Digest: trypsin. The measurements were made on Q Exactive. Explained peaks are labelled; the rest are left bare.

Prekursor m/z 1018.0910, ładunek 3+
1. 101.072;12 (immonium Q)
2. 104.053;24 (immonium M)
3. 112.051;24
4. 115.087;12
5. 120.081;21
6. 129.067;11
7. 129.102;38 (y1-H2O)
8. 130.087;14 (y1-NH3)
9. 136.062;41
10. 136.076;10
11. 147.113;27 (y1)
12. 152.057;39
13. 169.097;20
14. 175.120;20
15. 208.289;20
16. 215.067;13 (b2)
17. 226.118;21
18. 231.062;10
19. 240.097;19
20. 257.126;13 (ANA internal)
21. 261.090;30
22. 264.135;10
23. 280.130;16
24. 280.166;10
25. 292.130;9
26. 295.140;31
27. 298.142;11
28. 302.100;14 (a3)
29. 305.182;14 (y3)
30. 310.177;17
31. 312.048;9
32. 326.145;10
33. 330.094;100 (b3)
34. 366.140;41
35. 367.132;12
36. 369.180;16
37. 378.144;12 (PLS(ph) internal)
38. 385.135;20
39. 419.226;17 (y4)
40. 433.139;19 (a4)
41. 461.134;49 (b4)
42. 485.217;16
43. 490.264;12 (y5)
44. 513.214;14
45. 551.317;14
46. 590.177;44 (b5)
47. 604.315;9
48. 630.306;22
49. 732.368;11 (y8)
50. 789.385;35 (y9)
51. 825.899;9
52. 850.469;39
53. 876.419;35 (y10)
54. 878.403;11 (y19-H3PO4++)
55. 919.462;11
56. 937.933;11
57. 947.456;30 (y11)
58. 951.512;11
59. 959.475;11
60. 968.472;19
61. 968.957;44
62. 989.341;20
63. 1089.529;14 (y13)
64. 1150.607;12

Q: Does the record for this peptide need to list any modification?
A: Reportable modification: yes; acetylation on the N-terminus and phosphorylation on S12.

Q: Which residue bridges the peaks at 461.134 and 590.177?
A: Taking the difference yields 129.043, in agreement with glutamate (E), residue mass 129.043.

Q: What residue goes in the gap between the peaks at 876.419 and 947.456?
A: Here the gap is 71.037, a match for alanine (A) with its residue mass of 71.037.

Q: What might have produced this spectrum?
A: (ac)-GDDMEVDNAPLS(ph)PQQEDAAASGGANANSAK
Chance of being right: 99%

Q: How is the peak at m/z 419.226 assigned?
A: The ion y4 gives the peak at m/z 419.226; it corresponds to the last 4 residues (NSAK), charge 1+.

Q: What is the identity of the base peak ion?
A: m/z 330.094 is b3: the first 3 residues (GDD), charge 1+.